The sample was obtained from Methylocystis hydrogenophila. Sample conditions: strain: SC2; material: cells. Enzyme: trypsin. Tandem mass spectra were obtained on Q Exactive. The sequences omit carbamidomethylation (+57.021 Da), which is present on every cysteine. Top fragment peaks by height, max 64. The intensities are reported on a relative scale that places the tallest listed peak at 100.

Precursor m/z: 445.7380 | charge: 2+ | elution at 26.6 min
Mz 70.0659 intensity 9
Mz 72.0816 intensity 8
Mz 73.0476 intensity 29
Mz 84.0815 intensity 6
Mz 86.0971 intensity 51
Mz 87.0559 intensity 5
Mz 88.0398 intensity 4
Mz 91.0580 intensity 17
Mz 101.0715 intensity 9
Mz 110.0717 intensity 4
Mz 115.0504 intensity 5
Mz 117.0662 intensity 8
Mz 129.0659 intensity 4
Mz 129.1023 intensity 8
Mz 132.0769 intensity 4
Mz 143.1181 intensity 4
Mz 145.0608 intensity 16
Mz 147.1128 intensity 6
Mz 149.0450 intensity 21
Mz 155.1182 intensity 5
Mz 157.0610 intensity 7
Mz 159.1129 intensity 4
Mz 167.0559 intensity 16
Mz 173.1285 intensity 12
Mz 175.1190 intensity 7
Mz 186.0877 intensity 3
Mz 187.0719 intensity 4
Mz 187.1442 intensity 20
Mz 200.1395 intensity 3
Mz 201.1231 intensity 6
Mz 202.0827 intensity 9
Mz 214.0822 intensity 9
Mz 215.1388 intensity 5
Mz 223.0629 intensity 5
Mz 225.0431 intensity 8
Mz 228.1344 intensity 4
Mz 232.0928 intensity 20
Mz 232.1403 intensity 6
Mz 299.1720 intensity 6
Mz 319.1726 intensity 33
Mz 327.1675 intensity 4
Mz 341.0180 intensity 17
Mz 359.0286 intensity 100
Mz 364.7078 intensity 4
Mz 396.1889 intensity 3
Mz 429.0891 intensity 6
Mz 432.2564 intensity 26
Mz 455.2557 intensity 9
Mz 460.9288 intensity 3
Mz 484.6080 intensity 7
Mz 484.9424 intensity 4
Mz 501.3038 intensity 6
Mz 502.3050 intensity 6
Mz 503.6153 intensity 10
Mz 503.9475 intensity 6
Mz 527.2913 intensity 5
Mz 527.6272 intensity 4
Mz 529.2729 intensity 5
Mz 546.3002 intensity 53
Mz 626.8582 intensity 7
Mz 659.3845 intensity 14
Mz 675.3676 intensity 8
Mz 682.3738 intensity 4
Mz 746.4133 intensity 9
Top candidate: SGSLNISGR (confident)
Intensity explained: 37%
Protein: Methenyltetrahydromethanopterin cyclohydrolase (mch, A0ABX6EIA6)
Measured neutral mass: 889.461 Da
Fragment ions: 86.0971 (L/I immonium), 87.0559 (N immonium), 117.0662 (a2), 145.0608 (b2), 175.1190 (y1), 214.0822 (b3-H2O), 232.0928 (b3), 232.1403 (y2), 319.1726 (y3), 327.1675 (b4-H2O), 364.7078 (y7-H2O++), 432.2564 (y4), 529.2729 (y5-NH3), 546.3002 (y5), 659.3845 (y6), 746.4133 (y7)